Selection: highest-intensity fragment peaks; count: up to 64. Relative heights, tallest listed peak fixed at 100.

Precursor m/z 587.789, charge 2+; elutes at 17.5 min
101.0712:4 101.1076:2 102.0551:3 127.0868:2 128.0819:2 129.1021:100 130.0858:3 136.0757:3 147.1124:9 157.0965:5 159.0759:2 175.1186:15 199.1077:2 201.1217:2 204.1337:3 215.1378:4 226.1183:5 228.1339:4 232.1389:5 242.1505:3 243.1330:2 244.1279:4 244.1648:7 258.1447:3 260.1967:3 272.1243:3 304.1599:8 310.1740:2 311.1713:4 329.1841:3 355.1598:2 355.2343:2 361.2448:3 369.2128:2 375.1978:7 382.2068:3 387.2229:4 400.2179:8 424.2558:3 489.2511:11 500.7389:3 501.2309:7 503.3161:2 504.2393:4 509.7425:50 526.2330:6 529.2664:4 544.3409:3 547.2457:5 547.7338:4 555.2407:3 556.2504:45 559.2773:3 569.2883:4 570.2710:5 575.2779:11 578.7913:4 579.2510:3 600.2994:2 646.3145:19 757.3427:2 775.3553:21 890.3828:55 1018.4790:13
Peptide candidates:
* GVKDEAAEAER, 0.99
Modifications: none | Theoretical neutral mass: 1173.5626 Da | Backbone bonds with an ion: 10 of 10 | Neutral mass: 1173.563 Da
Annotation: 101.11 -> imm(K) | 102.06 -> imm(E) | 129.10 -> a2+ | 157.10 -> b2+ | 175.12 -> y1+ | 244.13 -> int. KD | 272.12 -> int. EAA | 304.16 -> y2+ | 375.20 -> y3+ | 382.21 -> b4-H2O+ | 400.22 -> b4+ | 501.23 -> y9-NH3++ | 504.24 -> y4+ | 509.74 -> y9++ | 559.28 -> y10++ | 575.28 -> y5+ | 600.30 -> b6+ | 646.31 -> y6+ | 757.34 -> y7-H2O+ | 775.36 -> y7+ | 890.38 -> y8+ | 1018.48 -> y9+

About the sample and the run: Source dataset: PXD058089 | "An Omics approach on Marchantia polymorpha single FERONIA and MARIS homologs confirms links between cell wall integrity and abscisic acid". Source organism: Marchantia polymorpha. The enzyme used for digestion was trypsin. Peptides were fragmented with HCD and the spectra were recorded on Q Exactive Plus.